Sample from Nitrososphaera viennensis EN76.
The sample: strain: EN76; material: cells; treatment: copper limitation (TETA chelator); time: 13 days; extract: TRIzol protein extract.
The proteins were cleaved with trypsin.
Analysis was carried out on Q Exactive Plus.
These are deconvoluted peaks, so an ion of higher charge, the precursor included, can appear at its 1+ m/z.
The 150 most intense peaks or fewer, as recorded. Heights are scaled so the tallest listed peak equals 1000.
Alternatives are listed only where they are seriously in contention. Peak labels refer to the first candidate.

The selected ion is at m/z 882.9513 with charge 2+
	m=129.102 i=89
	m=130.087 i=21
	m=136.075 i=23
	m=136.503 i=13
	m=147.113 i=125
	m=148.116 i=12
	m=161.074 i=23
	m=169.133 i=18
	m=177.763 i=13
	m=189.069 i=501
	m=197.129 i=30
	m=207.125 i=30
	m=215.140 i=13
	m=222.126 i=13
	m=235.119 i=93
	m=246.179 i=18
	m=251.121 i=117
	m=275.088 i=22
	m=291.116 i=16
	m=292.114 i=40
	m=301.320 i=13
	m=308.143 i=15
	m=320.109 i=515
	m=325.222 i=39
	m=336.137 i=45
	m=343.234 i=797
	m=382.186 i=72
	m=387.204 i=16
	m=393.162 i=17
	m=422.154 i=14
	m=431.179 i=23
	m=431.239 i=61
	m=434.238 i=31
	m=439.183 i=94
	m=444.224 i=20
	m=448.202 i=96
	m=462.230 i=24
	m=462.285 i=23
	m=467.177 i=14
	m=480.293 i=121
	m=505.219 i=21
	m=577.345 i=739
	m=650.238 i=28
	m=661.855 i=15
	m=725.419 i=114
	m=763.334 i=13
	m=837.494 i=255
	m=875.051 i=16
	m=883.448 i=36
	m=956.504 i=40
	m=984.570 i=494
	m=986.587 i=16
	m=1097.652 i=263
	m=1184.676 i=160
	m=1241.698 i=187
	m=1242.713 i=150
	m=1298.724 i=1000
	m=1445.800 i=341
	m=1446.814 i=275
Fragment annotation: {"147.113": "y1 +K", "246.179": "y2 +V", "343.234": "y3 +P", "480.293": "y4 +H", "577.345": "y5 +P", "837.494": "y7 +LF", "984.570": "y8 +F", "1097.652": "y9 +L", "1184.676": "y10 +S", "1241.698": "y11 +G", "1298.724": "y12 +G", "1445.800": "y13 +F", "189.069": "b2 +MG", "320.109": "b3 +M", "467.177": "b4 +F", "129.102": "y1-H2O", "130.087": "y1-NH3", "325.222": "y3-H2O", "462.285": "y4-H2O", "650.238": "b7-H2O", "763.334": "b8-H2O", "161.074": "a2", "292.114": "a3", "439.183": "a4", "169.133": "internal PV-CO", "197.129": "internal PV", "207.125": "internal PH-CO", "235.119": "internal PH", "336.137": "internal GMF", "382.186": "internal FPH", "431.239": "internal PHPV", "148.116": "y1 13C", "1446.814": "y13 13C"}
What it could be: {"MGMFGGSLFLFPHPVK": 0.99}
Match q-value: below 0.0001 | Protein match: Serine hydroxymethyltransferase (glyA, A0A060HMT8) | Position in protein: 193-208 | Protein's organism: Nitrososphaera viennensis